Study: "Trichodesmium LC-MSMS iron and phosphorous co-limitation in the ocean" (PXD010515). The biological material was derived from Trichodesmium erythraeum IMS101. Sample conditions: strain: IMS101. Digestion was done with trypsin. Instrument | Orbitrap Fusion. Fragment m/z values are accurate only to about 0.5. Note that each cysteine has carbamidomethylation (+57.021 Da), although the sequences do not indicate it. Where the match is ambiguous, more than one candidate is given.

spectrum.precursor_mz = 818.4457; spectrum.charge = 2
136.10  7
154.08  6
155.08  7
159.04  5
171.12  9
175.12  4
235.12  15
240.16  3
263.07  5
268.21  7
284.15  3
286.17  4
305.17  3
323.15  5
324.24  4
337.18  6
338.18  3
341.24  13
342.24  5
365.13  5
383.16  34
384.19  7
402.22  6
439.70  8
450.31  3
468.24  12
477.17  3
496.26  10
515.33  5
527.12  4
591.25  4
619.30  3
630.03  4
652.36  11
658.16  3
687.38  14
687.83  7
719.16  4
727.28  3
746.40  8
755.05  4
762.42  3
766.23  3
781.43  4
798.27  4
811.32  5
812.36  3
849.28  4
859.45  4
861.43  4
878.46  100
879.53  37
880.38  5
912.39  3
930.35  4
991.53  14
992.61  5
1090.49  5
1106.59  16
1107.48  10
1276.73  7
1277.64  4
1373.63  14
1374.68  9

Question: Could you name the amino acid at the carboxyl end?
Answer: R = arginine.

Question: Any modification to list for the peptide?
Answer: No.

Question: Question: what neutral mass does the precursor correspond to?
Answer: It comes to 1634.877 Da, via (m/z − 1.00728) × 2.

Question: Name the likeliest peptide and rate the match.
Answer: YVPGIDIPEHIINR (prob. 0.99)

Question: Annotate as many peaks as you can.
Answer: 175.12 -> y1, 402.22 -> y3, 515.33 -> y4, 652.36 -> y5, 781.43 -> y6, 878.46 -> y7, 439.70 -> y7++, 991.53 -> y8, 496.26 -> y8++, 1106.59 -> y9, 1276.73 -> y11, 1373.63 -> y12, 687.38 -> y12++, 263.07 -> b2, 861.43 -> y7-NH3, 235.12 -> a2, 879.53 -> y7 isotope, 992.61 -> y8 isotope, 1107.48 -> y9 isotope, 1277.64 -> y11 isotope, 1374.68 -> y12 isotope

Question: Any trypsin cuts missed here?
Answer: No missed cleavages.

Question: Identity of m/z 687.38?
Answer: The m/z 687.38 peak is y12++, meaning the last 12 residues (PGIDIPEHIINR), charge 2+.

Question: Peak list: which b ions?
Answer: b2.